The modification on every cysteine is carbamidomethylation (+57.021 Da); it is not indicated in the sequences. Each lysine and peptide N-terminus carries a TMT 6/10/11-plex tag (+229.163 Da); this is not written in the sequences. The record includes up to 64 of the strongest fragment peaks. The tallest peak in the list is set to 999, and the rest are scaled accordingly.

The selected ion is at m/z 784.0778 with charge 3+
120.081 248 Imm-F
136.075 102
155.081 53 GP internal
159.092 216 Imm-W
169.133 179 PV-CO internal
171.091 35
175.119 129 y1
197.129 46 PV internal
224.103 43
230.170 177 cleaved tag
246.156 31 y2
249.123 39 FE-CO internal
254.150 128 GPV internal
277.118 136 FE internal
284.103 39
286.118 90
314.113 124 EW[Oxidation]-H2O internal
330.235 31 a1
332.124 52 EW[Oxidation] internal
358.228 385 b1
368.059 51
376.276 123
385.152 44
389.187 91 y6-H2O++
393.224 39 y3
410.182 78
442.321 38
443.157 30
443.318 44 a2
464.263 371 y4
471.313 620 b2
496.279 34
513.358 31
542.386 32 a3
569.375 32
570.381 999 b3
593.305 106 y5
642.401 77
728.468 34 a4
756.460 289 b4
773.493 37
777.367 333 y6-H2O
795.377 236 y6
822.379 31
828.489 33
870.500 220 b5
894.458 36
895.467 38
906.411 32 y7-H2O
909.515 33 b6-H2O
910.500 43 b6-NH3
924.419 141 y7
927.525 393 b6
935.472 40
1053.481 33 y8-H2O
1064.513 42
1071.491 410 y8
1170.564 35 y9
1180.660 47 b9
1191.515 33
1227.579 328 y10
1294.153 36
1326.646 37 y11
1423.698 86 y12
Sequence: QIVWNGPVGVFEW[Oxidation]EAFAR (90%)
Modifications: oxidation on W13; Calculated monoisotopic mass: 2349.2109 Da; Precursor mass error: +0.3 ppm; Protein match: Phosphoglycerate kinase 1 (PGK1, P00558); Neutral mass: 2349.212 Da; Order taken from the database: none

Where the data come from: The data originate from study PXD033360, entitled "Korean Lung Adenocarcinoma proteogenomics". organism=Homo sapiens. Proteolysis was carried out with trypsin. Run on Q Exactive, fragmented with HCD.